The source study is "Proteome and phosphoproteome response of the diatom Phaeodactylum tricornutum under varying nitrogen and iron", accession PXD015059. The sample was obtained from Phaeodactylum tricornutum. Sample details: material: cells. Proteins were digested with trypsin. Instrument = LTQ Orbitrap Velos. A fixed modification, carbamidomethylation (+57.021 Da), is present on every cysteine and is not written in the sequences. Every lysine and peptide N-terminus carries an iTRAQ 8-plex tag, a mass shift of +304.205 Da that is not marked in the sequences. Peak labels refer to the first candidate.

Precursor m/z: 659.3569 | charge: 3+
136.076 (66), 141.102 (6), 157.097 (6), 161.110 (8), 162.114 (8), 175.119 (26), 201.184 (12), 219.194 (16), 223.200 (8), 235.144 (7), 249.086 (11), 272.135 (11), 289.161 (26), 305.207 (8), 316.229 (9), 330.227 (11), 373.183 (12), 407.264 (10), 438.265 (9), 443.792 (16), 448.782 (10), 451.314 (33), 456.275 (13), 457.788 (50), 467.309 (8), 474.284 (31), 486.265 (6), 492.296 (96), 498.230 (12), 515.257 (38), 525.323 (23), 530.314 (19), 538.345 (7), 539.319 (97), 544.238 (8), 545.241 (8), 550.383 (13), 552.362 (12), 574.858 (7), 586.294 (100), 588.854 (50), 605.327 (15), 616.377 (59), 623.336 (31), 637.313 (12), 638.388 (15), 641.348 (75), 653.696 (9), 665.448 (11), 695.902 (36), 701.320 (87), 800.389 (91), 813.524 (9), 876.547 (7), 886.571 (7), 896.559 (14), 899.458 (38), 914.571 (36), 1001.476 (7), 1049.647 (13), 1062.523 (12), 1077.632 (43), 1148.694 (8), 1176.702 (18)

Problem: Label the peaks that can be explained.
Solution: y1 +R 175.119 | y2 +N 289.161 | y4 +PE 515.257 | y5 +A 586.294 | y6 +D 701.320 | y7 +V 800.389 | y8 +V 899.458 | y9 +Y 1062.523 | b3^2+ +RVV 330.227 | b5 +PG 813.524 | b5^2+ 407.264 | b6 +T 914.571 | b6^2+ 457.788 | b7 +Y 1077.632 | b7^2+ 539.319 | b8 +V 1176.702 | b8^2+ 588.854 | b9^2+ +V 638.388 | b10^2+ +D 695.902 | y2-NH3 272.135 | y4-NH3 498.230 | b6-H2O 896.559 | b6-H2O^2+ 448.782 | b7-H2O^2+ 530.314 | a6 886.571 | p-NH3^3+ 653.696 | Imm-Y 136.076

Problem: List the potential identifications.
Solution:
1. RVVPGTYVVDAPENR - 0.90

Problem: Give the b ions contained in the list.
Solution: b3, b5, b6, b7, b8, b9 and b10.

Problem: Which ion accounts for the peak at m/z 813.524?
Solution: At m/z 813.524: b5, corresponding to the first 5 residues (RVVPG), charge 1+.